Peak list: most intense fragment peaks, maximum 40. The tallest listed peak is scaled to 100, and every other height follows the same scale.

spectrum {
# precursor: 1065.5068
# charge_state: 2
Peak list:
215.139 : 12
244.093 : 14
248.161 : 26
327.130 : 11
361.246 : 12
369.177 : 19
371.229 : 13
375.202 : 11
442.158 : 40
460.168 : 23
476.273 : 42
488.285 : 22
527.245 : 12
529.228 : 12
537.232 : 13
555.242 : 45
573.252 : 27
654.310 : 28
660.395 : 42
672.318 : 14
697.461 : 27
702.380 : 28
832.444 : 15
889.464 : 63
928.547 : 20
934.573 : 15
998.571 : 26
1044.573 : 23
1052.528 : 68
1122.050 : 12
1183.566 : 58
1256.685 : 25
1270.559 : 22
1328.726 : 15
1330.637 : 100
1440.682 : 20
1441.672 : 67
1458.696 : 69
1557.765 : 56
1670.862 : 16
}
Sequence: DADGTLVQFMYGGDAIDITK (confident, 99%)
Modifications: none
Chemical formula: C93H144N22O33S
Calculated monoisotopic mass: 2128.9987 Da
Precursor error: +0.2 ppm
Backbone bonds with an ion: 12 of 19
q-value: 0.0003
From protein: DNA-directed RNA polymerase I subunit RPA190 (RPA190, P10964)
Protein positions: 1040-1059
Neutral mass: 2128.999 Da
Stretches of unproven order: D1-T5, G13-D14, A15-I16, T19-K20
Marked peaks: 248.161 is y(2), 361.246 is y(3), 476.273 is y(4), 660.395 is y(6), 832.444 is y(8), 889.464 is y(9), 1052.528 is y(10), 1183.566 is y(11), 1330.637 is y(12), 1458.696 is y(13), 1557.765 is y(14), 1670.862 is y(15), 460.168 is b(5), 573.252 is b(6), 672.318 is b(7), 1440.682 is y(13)-H2O, 1441.672 is y(13)-NH3, 442.158 is b(5)-H2O, 555.242 is b(6)-H2O, 654.310 is b(7)-H2O, 215.139 is internal-TL, 244.093 is internal-ADG, 371.229 is internal-GTLV, 375.202 is internal-VQF, 488.285 is internal-LVQF

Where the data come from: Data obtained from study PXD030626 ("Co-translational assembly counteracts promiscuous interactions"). In terms of species, the sample is from Saccharomyces cerevisiae. Sample details: material: affinity pull-down eluate. Digestion of the proteins employed trypsin. Tandem mass spectra were obtained on Orbitrap Fusion Lumos. Multiply charged fragments may be listed at their singly charged m/z, since the data were charge-deconvoluted.